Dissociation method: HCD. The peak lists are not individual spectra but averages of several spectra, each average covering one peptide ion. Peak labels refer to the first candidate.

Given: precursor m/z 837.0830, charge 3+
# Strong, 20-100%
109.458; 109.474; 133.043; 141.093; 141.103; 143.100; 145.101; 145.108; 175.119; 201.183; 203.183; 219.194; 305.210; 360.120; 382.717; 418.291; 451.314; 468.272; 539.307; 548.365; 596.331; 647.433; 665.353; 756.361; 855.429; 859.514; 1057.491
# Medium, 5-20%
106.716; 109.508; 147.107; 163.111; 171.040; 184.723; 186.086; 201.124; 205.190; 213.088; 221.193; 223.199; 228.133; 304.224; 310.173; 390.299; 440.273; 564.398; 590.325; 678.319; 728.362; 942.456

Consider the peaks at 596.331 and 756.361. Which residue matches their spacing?
A difference of 160.030 is observed; it matches cysteine (C) with carbamidomethylation, residue mass 160.031.

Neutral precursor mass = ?
2508.227 Da = 3 × (m/z − 1.00728).

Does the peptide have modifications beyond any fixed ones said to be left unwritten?
Yes. Modification list: an iTRAQ 8-plex tag on the N-terminus, carbamidomethylation on C4, carbamidomethylation on C12, oxidation on M15 and an iTRAQ 8-plex tag on K17.

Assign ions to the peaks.
  451.314 y1+
  564.398 y2+
  468.272 b1+
  539.307 b2+
  596.331 b3+
  756.361 b4+
  855.429 b5+
  942.456 b6+
  1057.491 b7+
  647.433 y3-CH4SO+
  859.514 y5-CH4SO+
  440.273 a1+
  728.362 a4+
  360.120 internal PDM[+15.9949]
  133.043 imm C(cam)
  305.210 tag ion

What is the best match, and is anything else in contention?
{"[+304.2054]-YAGC[+57.0215]VSDLNAAC[+57.0215]PDM[+15.9949]LK[+304.2054]": 0.99}